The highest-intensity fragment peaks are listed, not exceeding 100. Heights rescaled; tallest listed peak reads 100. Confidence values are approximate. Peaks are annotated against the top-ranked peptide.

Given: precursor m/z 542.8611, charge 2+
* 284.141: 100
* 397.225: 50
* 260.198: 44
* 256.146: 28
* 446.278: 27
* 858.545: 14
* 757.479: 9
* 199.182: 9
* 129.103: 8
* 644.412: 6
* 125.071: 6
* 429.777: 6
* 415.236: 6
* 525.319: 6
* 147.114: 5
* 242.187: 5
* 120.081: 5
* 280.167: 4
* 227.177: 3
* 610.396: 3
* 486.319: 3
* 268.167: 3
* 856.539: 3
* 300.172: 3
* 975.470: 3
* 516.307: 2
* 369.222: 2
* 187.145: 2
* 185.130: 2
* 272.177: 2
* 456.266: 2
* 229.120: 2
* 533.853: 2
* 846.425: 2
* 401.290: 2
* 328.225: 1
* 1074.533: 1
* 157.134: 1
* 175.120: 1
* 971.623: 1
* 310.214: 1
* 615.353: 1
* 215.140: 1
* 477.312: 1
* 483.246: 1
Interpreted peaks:
858.545: y7+
199.182: a2+
644.412: y5+
429.777: y7++
227.177: b2+
486.319: y8++
533.853: precursor-H2O++
401.290: y3+
328.225: b3+
175.120: y1+
971.623: y8+
310.214: b3-H2O+
477.312: y8-H2O++
Assignment: LITIKDLIR, 0.99
Mods: none
Chemical formula: C50H93N13O13
Calculated mass: 1083.7016 Da
Precursor error: +5.6 ppm
Intensity explained: 13%
Bonds covered: 6 of 8
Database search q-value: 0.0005
Organism: Acididesulfobacillus acetoxydans
Likely interfering peptide: IAAEGLVESYIHGGGR, 3+, precursor 543.62. Ions: b2+ 185.130, y5+ 483.246, y8+ 846.425, y9+ 975.470, y10+ 1074.533

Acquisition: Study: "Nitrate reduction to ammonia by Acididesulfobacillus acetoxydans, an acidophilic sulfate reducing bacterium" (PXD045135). Source species: Acididesulfobacillus acetoxydans. Sample details: strain: DSM 29876; material: cells; medium: anoxic basal medium with glycerol and yeast extract; time: mid-exponential phase; treatment: sulfate as electron acceptor (20 mM sulfate). Protease for the digest: trypsin. Acquisition: HCD on Orbitrap Exploris 480.